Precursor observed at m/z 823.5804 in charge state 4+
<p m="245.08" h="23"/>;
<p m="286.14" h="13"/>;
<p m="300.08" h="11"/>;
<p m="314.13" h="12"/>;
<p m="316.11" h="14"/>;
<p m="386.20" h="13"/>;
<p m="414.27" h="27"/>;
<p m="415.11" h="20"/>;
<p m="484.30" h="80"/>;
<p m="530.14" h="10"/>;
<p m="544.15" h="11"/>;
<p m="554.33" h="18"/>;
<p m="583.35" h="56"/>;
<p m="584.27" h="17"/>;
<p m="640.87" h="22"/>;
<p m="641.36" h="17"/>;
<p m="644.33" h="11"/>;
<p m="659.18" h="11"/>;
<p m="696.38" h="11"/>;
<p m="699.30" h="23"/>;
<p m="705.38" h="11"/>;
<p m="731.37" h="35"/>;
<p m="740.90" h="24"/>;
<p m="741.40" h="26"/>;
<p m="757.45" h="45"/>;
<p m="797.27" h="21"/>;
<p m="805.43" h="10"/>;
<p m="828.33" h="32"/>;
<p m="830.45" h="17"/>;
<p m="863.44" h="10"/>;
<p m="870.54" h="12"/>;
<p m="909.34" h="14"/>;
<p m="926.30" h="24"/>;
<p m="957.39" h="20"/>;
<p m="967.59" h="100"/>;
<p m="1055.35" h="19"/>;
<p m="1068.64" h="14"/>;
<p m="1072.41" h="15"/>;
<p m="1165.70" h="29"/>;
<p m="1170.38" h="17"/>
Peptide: KQES(+79.97)EDEEDDS(+79.97)DDEAEDPTPITNKPVAK
P(correct): 0.99
Elemental formula: C127H201N33O65P2
Monoisotopic mass: 3290.2912 Da
Precursor error: +0.4 ppm
Intensity explained: 80%
Bonds covered: 15 of 27
Measured neutral mass: 3290.292 Da
Stretches of unproven order: K1-E3, S4-D6, D10-D13, T22-K24, P25-K28
Assignments: 245.08 [ED internal] | 314.13 [DPT internal] | 316.11 [DEA internal] | 386.20 [b3] | 414.27 [y4] | 484.30 [y9 2+] | 554.33 [PITNK internal] | 583.35 [y11 2+] | 584.27 [b5-H3PO4] | 640.87 [y12 2+] | 641.36 [y12 2+ iso1] | 696.38 [y13-H2O 2+] | 699.30 [b6-H3PO4] | 705.38 [y13 2+] | 740.90 [y14 2+] | 741.40 [y14 2+ iso1] | 757.45 [y7] | 797.27 [b6] | 805.43 [y15 2+] | 828.33 [b7-H3PO4] | 870.54 [y8] | 926.30 [b7] | 967.59 [y9] | 1055.35 [b8] | 1068.64 [y10] | 1072.41 [b9-H3PO4] | 1165.70 [y11] | 1170.38 [b9]

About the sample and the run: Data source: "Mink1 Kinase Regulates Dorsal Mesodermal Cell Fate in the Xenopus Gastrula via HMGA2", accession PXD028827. Taxonomy: Xenopus tropicalis. Recorded for this sample: material: whole embryo lysate, soluble fraction; genotype: mink1 crispant; treatment: Cas9 with mink1 sgRNA injection; time: stage 12. What were the spectra measured on? LTQ Orbitrap Elite.